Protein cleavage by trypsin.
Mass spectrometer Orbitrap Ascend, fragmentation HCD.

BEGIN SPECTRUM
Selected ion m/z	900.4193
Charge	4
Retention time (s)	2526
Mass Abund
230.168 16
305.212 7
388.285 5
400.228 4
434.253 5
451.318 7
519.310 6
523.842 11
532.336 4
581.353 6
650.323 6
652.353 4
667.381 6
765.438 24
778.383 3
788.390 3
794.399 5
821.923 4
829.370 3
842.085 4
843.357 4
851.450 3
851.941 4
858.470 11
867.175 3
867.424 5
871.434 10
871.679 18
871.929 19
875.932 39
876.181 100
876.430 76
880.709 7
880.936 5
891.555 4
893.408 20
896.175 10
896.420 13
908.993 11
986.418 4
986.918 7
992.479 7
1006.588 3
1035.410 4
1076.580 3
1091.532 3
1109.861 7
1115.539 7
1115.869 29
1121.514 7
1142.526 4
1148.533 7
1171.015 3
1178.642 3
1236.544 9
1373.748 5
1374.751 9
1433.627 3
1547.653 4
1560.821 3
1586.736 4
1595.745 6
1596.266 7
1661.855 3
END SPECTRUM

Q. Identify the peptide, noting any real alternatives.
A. [TMTpro]-ESEQDVEDS[Phospho]QNHTGEPVGDDYK[TMTpro]K[TMTpro] (almost certain, 98%)

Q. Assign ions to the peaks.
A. intact tag = 305.212 | b1 = 434.253 | y1 = 451.318 | y3++ = 523.842 | y4++ = 581.353 | b3 = 650.323 | y6++ = 667.381 | y8++ = 765.438 | b4 = 778.383 | y15+++ = 788.390 | y10++ = 858.470 | parent-H3PO4++++ = 875.932 | parent-H3PO4++++ iso1 = 876.181 | parent-H3PO4++++ iso2 = 876.430 | b5 = 893.408 | parent-NH3++++ = 896.175 | parent-NH3++++ iso1 = 896.420 | y11++ = 908.993 | b15-H3PO4++ = 986.418 | b15-H3PO4++ iso1 = 986.918 | b6 = 992.479 | b15++ = 1035.410 | b7 = 1121.514 | b8 = 1236.544 | b10-H3PO4 = 1433.627 | b11-H3PO4 = 1547.653